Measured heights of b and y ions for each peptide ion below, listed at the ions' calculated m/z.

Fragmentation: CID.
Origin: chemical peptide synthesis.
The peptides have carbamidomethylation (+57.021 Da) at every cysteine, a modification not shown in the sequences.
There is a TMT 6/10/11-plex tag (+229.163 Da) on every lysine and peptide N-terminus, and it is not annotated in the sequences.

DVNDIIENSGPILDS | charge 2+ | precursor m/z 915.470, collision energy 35
• {334.161, 5} (y3)
• {345.197, 3} (b1)
• {444.266, 4} (b2)
• {544.298, 20} (y5)
• {558.308, 7} (b3)
• {601.319, 30} (y6)
• {673.335, 13} (b4)
• {688.351, 22} (y7)
• {786.419, 88} (b5)
• {802.394, 35} (y8)
• {899.504, 100} (b6)
• {931.437, 22} (y9)
• {1028.546, 87} (b7)
• {1044.521, 29} (y10)
• {1142.589, 53} (b8)
• {1157.605, 2} (y11)
• {1229.621, 50} (b9)
• {1272.632, 2} (y12)
• {1286.643, 56} (b10)
• {1485.743, 1} (y14)
• {1496.779, 20} (b12)

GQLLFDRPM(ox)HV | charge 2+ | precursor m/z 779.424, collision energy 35
• {255.145, 3} (y2)
• {287.192, 3} (b1)
• {415.250, 9} (b2)
• {499.233, 5} (y4)
• {528.334, 11} (b3)
• {530.311, 9} (b7^2)
• {572.303, 1} (y9^2)
• {578.837, 2} (b8^2)
• {636.332, 2} (y10^2)
• {641.418, 16} (b4)
• {652.355, 4} (b9^2)
• {655.334, 54} (y5)
• {720.885, 40} (b10^2)
• {770.361, 23} (y6)
• {788.487, 7} (b5)
• {903.514, 100} (b6)
• {917.430, 10} (y7)
• {1030.514, 7} (y8)
• {1059.615, 15} (b7)
• {1143.598, 6} (y9)
• {1271.656, 2} (y10)
• {1303.703, 1} (b9)

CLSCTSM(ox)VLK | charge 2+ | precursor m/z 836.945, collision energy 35
• {376.276, 100} (y1)
• {390.201, 65} (b1)
• {489.360, 65} (y2)
• {503.285, 42} (b2)
• {588.428, 35} (y3)
• {590.317, 39} (b3)
• {642.349, 6} (y9^2)
• {735.464, 10} (y4)
• {750.348, 39} (b4)
• {822.496, 19} (y5)
• {851.395, 23} (b5)
• {923.543, 16} (y6)
• {938.427, 29} (b6)
• {1083.574, 19} (y7)
• {1085.463, 19} (b7)
• {1170.606, 32} (y8)
• {1184.531, 35} (b8)
• {1283.690, 23} (y9)
• {1297.615, 58} (b9)